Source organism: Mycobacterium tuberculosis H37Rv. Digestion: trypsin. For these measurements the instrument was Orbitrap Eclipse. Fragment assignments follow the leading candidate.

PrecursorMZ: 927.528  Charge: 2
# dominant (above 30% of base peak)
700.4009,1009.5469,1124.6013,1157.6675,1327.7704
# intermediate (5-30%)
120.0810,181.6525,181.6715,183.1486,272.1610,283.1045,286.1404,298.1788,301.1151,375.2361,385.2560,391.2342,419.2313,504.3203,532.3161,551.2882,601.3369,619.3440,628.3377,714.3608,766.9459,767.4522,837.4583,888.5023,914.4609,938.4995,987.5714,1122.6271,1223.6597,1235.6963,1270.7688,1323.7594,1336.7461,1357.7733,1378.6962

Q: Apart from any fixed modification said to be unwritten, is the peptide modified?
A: Yes. Modification list: cyclisation to pyroglutamate on the N-terminus.

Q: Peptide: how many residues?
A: 17 residues.

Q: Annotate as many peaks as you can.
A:
700.4009 → y6+
1009.5469 → y9+
1122.6271 → y10+
504.3203 → a5+
532.3161 → b5+
837.4583 → y7+
375.2361 → y3+
938.4995 → y8+
767.4522 → y14++ isotope
766.9459 → y14++
419.2313 → b4+
601.3369 → b6-H2O+
298.1788 → int(PLS)
1235.6963 → y11+
619.3440 → b6+
391.2342 → a4+

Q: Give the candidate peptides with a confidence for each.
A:
1. [Gln->pyro-Glu]-QPLPLSLLATHPIDLSR (0.99)

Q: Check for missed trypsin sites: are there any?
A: Missed cleavages: none.

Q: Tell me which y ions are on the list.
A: y3, y6, y7, y8, y9, y10, y11 and y14.